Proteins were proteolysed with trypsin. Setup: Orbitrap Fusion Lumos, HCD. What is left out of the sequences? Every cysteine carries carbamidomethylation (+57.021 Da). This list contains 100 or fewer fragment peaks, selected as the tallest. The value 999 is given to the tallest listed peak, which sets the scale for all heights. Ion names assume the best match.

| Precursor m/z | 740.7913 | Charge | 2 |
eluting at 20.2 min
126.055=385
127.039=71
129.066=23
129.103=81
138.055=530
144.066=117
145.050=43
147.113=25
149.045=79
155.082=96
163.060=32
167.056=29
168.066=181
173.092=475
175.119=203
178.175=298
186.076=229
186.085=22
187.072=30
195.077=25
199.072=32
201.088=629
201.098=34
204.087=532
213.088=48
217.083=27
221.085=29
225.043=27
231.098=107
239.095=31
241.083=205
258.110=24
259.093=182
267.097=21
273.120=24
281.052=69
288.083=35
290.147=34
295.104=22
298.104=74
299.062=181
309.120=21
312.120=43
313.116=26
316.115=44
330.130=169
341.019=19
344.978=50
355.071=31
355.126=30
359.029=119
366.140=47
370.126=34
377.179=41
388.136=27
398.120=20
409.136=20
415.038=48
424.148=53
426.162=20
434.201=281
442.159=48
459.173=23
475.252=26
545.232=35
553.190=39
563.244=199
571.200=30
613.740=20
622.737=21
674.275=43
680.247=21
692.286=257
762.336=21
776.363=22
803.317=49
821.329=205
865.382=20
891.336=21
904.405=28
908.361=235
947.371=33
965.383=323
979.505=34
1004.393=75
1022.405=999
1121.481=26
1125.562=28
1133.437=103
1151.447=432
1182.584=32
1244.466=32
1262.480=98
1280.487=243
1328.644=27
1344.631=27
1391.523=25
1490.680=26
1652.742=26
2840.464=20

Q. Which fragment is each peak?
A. y1 at 175.119 | y2 at 290.147 | y3 at 377.179 | y4 at 434.201 | y5 at 563.244 | y6 at 692.286 | y7 at 821.329 | y8 at 908.361 | y9 at 965.383 | y10 at 1022.405 | y11 at 1151.447 | y12 at 1280.487 | b2 at 201.088 | b3 at 330.130 | b4 at 459.173 | y2-NH3 at 273.120 | y5-H2O at 545.232 | y6-H2O at 674.275 | y7-H2O at 803.317 | y8-NH3 at 891.336 | y9-H2O at 947.371 | y10-H2O at 1004.393 | y11-H2O at 1133.437 | y12-H2O at 1262.480 | y13-H2O at 1391.523 | b3-H2O at 312.120 | a2 at 173.092 | internal-EG at 187.072 | internal-SE-H2O at 199.072 | internal-SE at 217.083 | internal-EE-CO at 231.098 | internal-EE-H2O at 241.083 | internal-EE at 259.093 | internal-EEG-H2O at 298.104 | internal-EEG at 316.115 | internal-EEE-H2O at 370.126 | internal-EEE at 388.136

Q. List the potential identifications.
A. AEEEGGSEEEGSDR [99%]

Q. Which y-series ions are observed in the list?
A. y1, y2, y3, y4, y5, y6, y7, y8, y9, y10, y11 and y12.